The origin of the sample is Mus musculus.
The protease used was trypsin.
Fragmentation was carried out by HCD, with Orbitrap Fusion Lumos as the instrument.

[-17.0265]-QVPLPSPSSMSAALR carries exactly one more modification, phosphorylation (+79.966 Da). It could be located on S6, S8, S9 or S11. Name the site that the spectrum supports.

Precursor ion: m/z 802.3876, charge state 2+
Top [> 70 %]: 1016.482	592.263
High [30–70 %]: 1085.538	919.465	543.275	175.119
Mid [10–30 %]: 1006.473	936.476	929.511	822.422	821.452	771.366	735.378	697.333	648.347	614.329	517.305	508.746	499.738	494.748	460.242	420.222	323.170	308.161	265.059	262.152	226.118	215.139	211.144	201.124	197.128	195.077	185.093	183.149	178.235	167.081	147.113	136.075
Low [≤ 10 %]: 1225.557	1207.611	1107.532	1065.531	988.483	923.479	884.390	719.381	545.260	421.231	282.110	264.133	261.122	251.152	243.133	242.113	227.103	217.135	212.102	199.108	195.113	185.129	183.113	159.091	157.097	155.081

A fit to y9++ at 460.242, y8 at 822.422 and y9 at 919.465 is obtained with S6 and not with S8. The ions y7 at 735.378, y8 at 822.422 and y9 at 919.465 fit S6 and not S9. Evidence: y7 at 735.378, y8 at 822.422 and y9 at 919.465. Fits S6. Does not fit S11. Site = S6; peptide = [-17.0265]-QVPLPS[+79.9663]PSSMSAALR.

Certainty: probable, 90%
Fragment assignments: y1 at 175.119 | y5 at 517.305 | y6 at 648.347 | y7 at 735.378 | y8 at 822.422 | y9 at 919.465 | y9++ at 460.242 | y11++ at 592.263 | y13++ at 697.333 | b3 at 308.161 | y10-H3PO4 at 988.483 | y10-H3PO4++ at 494.748 | y11-H3PO4 at 1085.538 | y11-H3PO4++ at 543.275 | a2 at 183.113